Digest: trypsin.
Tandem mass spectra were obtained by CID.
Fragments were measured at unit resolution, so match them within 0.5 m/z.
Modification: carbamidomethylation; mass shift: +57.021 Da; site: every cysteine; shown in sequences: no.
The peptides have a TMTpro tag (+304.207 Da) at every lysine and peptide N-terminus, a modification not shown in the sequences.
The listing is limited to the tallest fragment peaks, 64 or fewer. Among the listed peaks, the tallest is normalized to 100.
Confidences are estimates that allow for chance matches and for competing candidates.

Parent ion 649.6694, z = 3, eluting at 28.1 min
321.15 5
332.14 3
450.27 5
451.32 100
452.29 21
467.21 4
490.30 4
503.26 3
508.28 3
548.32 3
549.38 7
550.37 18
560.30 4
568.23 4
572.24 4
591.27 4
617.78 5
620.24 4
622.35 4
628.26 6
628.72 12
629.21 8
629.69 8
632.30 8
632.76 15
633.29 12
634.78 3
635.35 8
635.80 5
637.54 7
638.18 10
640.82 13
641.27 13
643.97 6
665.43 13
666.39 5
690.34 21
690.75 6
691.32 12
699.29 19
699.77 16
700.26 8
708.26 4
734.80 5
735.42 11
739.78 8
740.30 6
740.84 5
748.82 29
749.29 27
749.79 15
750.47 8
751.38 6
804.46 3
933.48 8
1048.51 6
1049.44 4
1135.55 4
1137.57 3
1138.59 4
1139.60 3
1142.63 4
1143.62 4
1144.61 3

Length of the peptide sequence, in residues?
12 residues long.

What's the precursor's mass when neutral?
By the relation M = (m/z − 1.00728) × 3, M is 1945.986 Da.

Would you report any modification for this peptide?
Yes. Reportable: oxidation on M9.

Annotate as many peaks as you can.
| m/z | ion |
|---|---|
| 451.32 | y1 |
| 748.82 | b11(2+) |
| 690.34 | b4 or b10-H2O(2+) |
| 452.29 | y1 13C |
| 699.29 | b10(2+) |
| 550.37 | y2 |
| 632.76 | b9-H2O(2+) |
| 665.43 | y3 |
| 629.21 | y8(2+) |
| 739.78 | b11-H2O(2+) |
| 933.48 | b6 |
| 1048.51 | b7 |
| 666.39 | y3 13C |
| 450.27 | y5(2+) |
| 1049.44 | b7 13C |
| 1143.62 | y7 |
| 490.30 | b2 |
| 568.23 | b8(2+) |
| 467.21 | b6(2+) |
| 1135.55 | b8 |
| 572.24 | y7(2+) |
| 591.27 | b3 |
| 804.46 | b5 |
| 1144.61 | y7 13C |

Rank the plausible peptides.
GQTVNEDSM[Oxidation]DVK
Assignment confidence: 99%

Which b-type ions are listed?
b2, b3, b5, b6, b7, b8, b10 and b11.

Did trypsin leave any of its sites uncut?
No.